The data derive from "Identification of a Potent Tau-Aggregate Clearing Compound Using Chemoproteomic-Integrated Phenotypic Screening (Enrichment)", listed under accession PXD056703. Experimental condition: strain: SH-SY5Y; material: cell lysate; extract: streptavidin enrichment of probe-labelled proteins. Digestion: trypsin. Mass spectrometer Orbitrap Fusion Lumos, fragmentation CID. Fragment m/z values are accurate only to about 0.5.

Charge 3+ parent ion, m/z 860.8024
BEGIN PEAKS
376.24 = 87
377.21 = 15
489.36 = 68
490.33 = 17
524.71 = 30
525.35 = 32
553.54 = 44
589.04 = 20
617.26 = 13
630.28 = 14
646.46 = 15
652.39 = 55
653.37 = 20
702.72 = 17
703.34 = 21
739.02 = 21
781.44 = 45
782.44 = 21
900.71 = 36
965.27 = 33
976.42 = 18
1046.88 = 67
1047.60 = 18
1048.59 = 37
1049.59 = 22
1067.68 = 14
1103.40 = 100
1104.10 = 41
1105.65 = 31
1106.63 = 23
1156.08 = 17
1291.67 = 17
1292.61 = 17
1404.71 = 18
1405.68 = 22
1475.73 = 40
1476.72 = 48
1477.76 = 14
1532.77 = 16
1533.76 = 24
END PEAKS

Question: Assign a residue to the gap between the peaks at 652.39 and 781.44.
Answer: The interval measures 129.05 and matches glutamate (E), residue mass 129.04.

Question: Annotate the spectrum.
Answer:
376.24  y1+ +K[+229.1629]
489.36  y2+ +L
652.39  y3+ +Y
781.44  y4+ +E
1048.59  y7+ +PVA
524.71  y7++
1105.65  y8+ +G
553.54  y8++
589.04  y9++ +A
1156.08  y19++
630.28  b7+
976.42  b10+ +QAF
1291.67  b13+ +DSL
646.46  b13++
1404.71  b14+ +L
703.34  b14++
1475.73  b15+ +A
1532.77  b16+ +G
900.71  b19++ +PVA
965.27  b20++ +E
1046.88  b21++ +Y
1103.40  b22++ +L
377.21  y1+ isotope
490.33  y2+ isotope
653.37  y3+ isotope
782.44  y4+ isotope
1049.59  y7+ isotope
1106.63  y8+ isotope
1292.61  b13+ isotope

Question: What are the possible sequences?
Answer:
- AGAAPYVQAFDSLLAGPVAEYLK[+229.1629] 0.99

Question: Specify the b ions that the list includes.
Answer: b7, b10, b13, b14, b15, b16, b19, b20, b21 and b22.

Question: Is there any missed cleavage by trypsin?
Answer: It has none.

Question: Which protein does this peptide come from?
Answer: Adenylyl cyclase-associated protein 1 (CAP1, Q01518), residues 38 to 60.